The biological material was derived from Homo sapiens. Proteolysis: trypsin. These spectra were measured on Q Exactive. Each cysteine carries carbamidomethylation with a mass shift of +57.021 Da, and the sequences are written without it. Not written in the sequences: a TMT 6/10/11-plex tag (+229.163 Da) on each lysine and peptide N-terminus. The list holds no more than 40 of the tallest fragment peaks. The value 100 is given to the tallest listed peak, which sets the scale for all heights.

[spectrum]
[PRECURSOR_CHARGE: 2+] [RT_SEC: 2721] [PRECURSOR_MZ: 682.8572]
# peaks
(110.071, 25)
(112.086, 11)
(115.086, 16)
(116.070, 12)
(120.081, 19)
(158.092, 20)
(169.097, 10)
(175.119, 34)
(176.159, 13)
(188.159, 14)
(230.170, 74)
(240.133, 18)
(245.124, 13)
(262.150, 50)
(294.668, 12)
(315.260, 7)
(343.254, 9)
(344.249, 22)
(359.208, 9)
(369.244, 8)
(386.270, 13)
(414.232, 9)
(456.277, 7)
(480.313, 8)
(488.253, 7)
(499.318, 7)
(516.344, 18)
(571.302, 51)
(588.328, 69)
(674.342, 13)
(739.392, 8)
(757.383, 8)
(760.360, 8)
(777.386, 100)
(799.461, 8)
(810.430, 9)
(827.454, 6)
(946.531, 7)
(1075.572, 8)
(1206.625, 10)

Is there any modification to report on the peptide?
No modification to report.

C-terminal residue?
Arginine (R)

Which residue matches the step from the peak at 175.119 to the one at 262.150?
With a residue mass of 87.032, serine (S) matches the gap of 87.031.

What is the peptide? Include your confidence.
RSDPAAFESR, 99%

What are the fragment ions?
[(777.386, "y_7+"), (230.170, "cleaved tag"), (588.328, "b_3+"), (571.302, "b_3-NH3+"), (262.150, "y_2+"), (175.119, "y_1+"), (158.092, "y_1-NH3+"), (120.081, "imm. F"), (240.133, "internal PAA"), (674.342, "precursor-NH3++"), (245.124, "y_2-NH3+"), (386.270, "b_1+"), (112.086, "imm. R-NH3"), (169.097, "internal PA"), (810.430, "b_6-NH3+"), (414.232, "b_6++"), (760.360, "y_7-NH3+"), (739.392, "b_5-NH3+"), (799.461, "a_6+"), (456.277, "b_2-NH3+"), (827.454, "b_6+")]

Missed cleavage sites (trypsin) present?
1, on the C-terminal side of R1.

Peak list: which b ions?
b1, b3 and b6.